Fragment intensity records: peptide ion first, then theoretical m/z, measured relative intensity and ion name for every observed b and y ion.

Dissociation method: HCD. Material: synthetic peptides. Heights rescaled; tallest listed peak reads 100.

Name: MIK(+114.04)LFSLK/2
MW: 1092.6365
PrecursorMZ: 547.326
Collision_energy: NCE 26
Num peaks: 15
147.113 12 y1
245.132 20 b2
260.197 5 y2
347.229 16 y3
425.263 17 y6++
481.805 21 y7++
487.270 15 b3
494.297 17 y4
600.354 6 b4
607.381 31 y5
747.422 8 b5
834.454 3 b6
849.519 100 y6
947.538 6 b7
962.603 16 y7

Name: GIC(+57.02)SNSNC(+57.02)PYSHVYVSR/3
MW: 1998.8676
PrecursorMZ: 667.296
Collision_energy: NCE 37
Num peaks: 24
171.113 18 b2
175.119 21 y1
262.151 24 y2
331.143 9 b3
361.219 19 y3
380.709 8 y6++
424.225 9 y7++
505.756 7 y8++
524.283 61 y4
554.283 28 y9++
623.351 41 y5
634.298 13 y10++
691.320 4 y11++
734.836 6 y12++
760.410 38 y6
791.857 2 y13++
835.373 3 y14++
847.442 46 y7
915.388 2 y15++
1010.505 20 y8
1107.558 100 y9
1267.589 14 y10
1381.632 6 y11
1468.664 2 y12

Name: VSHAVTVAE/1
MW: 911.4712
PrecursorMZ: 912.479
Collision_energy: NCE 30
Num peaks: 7
324.167 44 b3
395.204 100 b4
494.272 54 b5
595.320 34 b6
694.388 18 b7
726.378 5 y7
765.425 9 b8

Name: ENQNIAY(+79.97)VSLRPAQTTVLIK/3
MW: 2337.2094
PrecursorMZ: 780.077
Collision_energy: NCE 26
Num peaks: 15
147.113 3 y1
244.093 1 b2
260.197 1 y2
372.151 3 b3
486.194 1 b4
563.851 4 y10++
599.278 4 b5
620.393 1 y11++
663.909 7 y12++
713.443 13 y13++
834.958 28 y14++
870.476 100 y15++
927.018 26 y16++
970.593 3 y9
984.040 24 y17++

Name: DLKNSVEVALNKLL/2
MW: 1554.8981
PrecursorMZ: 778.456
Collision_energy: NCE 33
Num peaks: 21
132.102 75 y1
229.118 100 b2
245.186 65 y2
357.213 32 b3
373.281 67 y3
471.256 60 b4
487.324 40 y4
535.298 22 b10++
558.288 35 b5
656.367 38 b12++
657.357 67 b6
664.401 43 y12++
671.445 45 y6
712.909 73 b13++
720.943 25 y13++
786.399 38 b7
885.468 58 b8
899.556 35 y8
956.505 52 b9
1069.589 32 b10
1199.699 32 y11

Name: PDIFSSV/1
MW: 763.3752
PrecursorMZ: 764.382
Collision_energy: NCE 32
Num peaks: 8
205.118 7 y2
213.087 100 b2
292.150 5 y3
326.171 77 b3
439.219 4 y4
473.239 15 b4
552.303 2 y5
560.271 7 b5

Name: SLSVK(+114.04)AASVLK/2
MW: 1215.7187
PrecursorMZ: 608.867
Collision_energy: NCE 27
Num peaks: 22
147.113 12 y1
201.123 23 b2
260.197 12 y2
288.155 12 b3
359.265 3 y3
387.224 2 b4
415.758 13 y7++
446.297 11 y4
465.293 20 y8++
508.809 100 y9++
517.334 12 y5
565.351 5 y10++
588.372 33 y6
629.362 9 b5
700.399 4 b6
771.436 5 b7
830.509 50 y7
858.468 2 b8
929.578 17 y8
957.536 4 b9
1016.610 63 y9
1070.620 7 b10

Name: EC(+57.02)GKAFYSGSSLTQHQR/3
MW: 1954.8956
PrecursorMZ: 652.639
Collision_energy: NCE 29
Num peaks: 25
175.119 25 y1
220.622 17 y3++
290.081 17 b2
303.178 42 y2
335.175 25 y5++
391.717 17 y6++
435.233 25 y7++
440.236 50 y3
478.749 17 y8++
507.260 17 y9++
550.776 33 y10++
568.295 42 y4
632.307 42 y11++
669.343 100 y5
705.842 33 y12++
741.360 67 y13++
782.427 33 y6
805.408 25 y14++
833.918 67 y15++
856.366 17 b7
869.459 42 y7
913.934 17 y16++
956.491 17 y8
1013.512 17 y9
1100.544 17 y10

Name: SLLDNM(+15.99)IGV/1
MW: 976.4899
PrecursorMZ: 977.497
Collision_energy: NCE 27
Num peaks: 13
201.123 4 b2
288.192 1 y3
314.207 3 b3
429.234 4 b4
435.227 17 y4
543.277 12 b5
549.270 16 y5
664.297 8 y6
690.313 100 b6
777.381 22 y7
803.397 49 b7
860.418 11 b8
890.465 2 y8

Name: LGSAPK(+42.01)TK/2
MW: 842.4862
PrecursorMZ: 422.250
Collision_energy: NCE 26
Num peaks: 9
147.113 41 y1
171.113 30 b2
248.160 3 y2
258.145 18 b3
329.182 4 b4
515.319 94 y4
586.356 14 y5
673.388 55 y6
730.409 100 y7

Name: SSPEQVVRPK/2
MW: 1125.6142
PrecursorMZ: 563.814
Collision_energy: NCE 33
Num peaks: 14
147.113 8 y1
175.071 6 b2
244.166 11 y2
363.735 2 y6++
400.267 10 y3
428.256 4 y7++
476.782 100 y8++
499.335 24 y4
520.298 8 y9++
598.404 24 y5
726.462 58 y6
855.505 33 y7
883.463 5 b8
952.557 24 y8

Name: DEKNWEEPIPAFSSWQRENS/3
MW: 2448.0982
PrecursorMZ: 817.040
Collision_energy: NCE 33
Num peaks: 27
106.050 6 y1
220.093 9 y2
245.077 21 b2
373.172 10 b3
401.672 9 b6++
466.193 19 b7++
487.215 27 b4
505.237 50 y4
514.720 37 b8++
570.757 5 y9++
571.262 8 b9++
619.788 5 b10++
633.295 54 y5
654.802 96 y11++
655.307 58 b11++
673.294 22 b5
802.337 38 b6
819.374 55 y6
906.406 64 y7
931.379 80 b7
993.438 100 y8
1028.432 7 b8
1140.507 71 y9
1141.516 89 b9
1211.544 31 y10
1308.597 93 y11
1309.606 66 b11

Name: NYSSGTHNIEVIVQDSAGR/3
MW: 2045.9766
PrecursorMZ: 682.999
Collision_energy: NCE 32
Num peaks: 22
175.119 17 y1
232.140 6 y2
278.114 26 b2
365.146 6 b3
390.210 36 y4
505.237 45 y5
552.241 20 b10++
601.775 12 b11++
633.295 90 y6
719.376 10 y13++
732.363 100 y7
841.926 6 y16++
845.448 52 y8
861.349 7 b8
885.442 54 y17++
944.516 26 y9
974.433 5 b9
1073.559 31 y10
1103.475 40 b10
1202.544 42 b11
1300.686 13 y12
1315.628 10 b12